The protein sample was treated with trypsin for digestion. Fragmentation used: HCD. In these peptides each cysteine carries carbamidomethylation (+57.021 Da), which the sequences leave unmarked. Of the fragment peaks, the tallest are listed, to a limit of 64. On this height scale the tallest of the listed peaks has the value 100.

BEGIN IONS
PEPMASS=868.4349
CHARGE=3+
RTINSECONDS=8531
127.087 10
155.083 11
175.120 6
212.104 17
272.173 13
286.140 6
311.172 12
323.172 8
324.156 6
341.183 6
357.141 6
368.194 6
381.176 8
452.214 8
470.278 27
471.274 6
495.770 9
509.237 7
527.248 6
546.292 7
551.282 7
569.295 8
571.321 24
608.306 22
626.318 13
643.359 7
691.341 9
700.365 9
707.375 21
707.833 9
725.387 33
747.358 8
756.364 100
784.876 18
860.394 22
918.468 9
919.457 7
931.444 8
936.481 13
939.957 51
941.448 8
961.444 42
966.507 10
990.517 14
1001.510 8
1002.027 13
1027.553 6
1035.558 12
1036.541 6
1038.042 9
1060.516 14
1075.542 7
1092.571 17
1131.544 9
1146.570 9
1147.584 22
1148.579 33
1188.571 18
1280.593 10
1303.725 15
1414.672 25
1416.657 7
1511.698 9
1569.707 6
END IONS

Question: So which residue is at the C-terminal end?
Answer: The residue is arginine (R).

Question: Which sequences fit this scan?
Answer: GPSVGEVVPNVGPPEGAVTCETPTPR (0.99)

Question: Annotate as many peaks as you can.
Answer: {"175.120": "y1", "272.173": "y2", "470.278": "y4", "571.321": "y5", "700.365": "y6", "860.394": "y7", "961.444": "y8", "1060.516": "y9", "1131.544": "y10", "1188.571": "y11", "1414.672": "y13", "707.833": "y13 2+", "756.364": "y14 2+", "784.876": "y15 2+", "939.957": "y18 2+", "155.083": "b2", "341.183": "b4", "527.248": "b6", "626.318": "b7", "725.387": "b8", "936.481": "b10", "1035.558": "b11", "1092.571": "b12", "747.358": "y14-H2O 2+", "931.444": "y18-NH3 2+", "323.172": "b4-H2O", "509.237": "b6-H2O", "608.306": "b7-H2O", "707.375": "b8-H2O", "918.468": "b10-H2O", "919.457": "b10-NH3", "1075.542": "b12-NH3", "127.087": "a2", "212.104": "internal PN", "286.140": "internal VGE", "311.172": "internal VPN", "324.156": "internal PPE", "368.194": "internal PNVG", "381.176": "internal GPPE", "452.214": "internal PPEGA", "551.282": "internal PPEGAV", "569.295": "internal PSVGEV"}